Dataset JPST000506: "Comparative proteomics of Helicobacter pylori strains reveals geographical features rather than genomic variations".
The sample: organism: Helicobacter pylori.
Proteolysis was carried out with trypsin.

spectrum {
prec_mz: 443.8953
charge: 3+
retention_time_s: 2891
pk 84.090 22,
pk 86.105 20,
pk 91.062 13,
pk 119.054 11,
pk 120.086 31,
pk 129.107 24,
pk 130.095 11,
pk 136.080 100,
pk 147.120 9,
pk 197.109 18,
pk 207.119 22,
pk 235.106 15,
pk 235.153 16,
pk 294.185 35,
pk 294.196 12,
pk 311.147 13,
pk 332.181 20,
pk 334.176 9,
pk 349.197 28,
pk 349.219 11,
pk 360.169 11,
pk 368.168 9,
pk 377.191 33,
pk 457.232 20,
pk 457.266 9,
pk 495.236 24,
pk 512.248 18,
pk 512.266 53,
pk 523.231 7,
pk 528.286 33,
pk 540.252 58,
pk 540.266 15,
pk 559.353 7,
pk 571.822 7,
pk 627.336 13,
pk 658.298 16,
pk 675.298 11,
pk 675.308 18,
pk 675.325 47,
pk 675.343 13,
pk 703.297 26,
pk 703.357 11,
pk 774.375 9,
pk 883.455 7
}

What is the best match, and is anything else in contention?
RGYYYVAYFK (99%)

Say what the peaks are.
b2-NH3 at 197.109 | y2 at 294.185 | YVA internal at 334.176 | a3 at 349.197 | b3-NH3 at 360.169 | b3 at 377.191 | y3 at 457.232 | b4-NH3 at 523.231 | y4 at 528.286 | b4 at 540.252 | y5 at 627.336 | a5 at 675.325 | b5 at 703.297

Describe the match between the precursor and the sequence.
Calculation gives m/z 443.8924, hence an error of +6.5 ppm.

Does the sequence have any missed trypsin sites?
Number missed: 1, directly after R1.